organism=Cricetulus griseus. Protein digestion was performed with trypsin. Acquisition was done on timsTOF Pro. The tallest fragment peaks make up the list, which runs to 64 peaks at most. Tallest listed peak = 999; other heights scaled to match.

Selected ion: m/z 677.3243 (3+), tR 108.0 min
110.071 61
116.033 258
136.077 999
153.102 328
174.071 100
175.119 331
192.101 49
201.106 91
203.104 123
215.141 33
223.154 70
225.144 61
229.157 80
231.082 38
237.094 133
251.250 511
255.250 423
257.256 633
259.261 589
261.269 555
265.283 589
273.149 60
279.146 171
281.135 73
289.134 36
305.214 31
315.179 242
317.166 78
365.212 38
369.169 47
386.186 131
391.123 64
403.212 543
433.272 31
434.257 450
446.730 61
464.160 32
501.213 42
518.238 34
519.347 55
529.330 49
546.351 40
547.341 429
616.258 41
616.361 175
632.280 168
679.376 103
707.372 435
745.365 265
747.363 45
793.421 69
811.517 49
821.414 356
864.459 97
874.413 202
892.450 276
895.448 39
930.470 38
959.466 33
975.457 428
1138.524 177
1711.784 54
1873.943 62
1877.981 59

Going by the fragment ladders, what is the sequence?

Neutral mass 2028.951 Da (precursor m/z 677.3243, 3+).

The y series goes from the C-terminus, and its starting value is water plus a proton (19.018):
y1 175.119: +156.101 = R
y3 403.212: +228.093 = a mass that would fit D + L/I, or E + V, or M + P, or N + N
y4 518.238: +115.026 = D
y5 632.280: +114.042 = N
y6 745.365: +113.085 = L/I
y7 874.413: +129.048 = E
y8 975.457: +101.044 = T
y9 1138.524: +163.067 = Y
Last y -> MH+ (whole peptide): 891.43 = an unresolved gap

Beginning at a proton (1.007), read the b ions from the N-terminus:
b1 434.257: +433.250 = E with the terminal +304.21
b2 547.341: +113.084 = L/I
b3 707.372: +160.031 = C(+57.02)
b4 821.414: +114.042 = N
b5 892.450: +71.036 = A

Result: [+304.2071]-ELC[+57.0215]NAYTELND[228.093]R, incomplete where a mass is shown. Any L could be I.

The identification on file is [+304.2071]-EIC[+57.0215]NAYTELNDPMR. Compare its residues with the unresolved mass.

PM accounts for the 228.093 gap (calc. 228.093).
Whole peptide: calculated 2028.957 Da, measured 2028.951.

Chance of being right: 99%
Fragment assignments: 136.077 -> immonium Y | 175.119 -> y1 | 289.134 -> y2-NH3 | 305.214 -> cleaved tag | 386.186 -> y3-NH3 | 403.212 -> y3 | 434.257 -> b1 | 501.213 -> y4-NH3 | 518.238 -> y4 | 519.347 -> a2 | 529.330 -> b2-H2O | 547.341 -> b2 | 632.280 -> y5 | 679.376 -> a3 | 707.372 -> b3 | 745.365 -> y6 | 793.421 -> a4 | 821.414 -> b4 | 864.459 -> a5 | 874.413 -> y7 | 892.450 -> b5 | 975.457 -> y8 | 1138.524 -> y9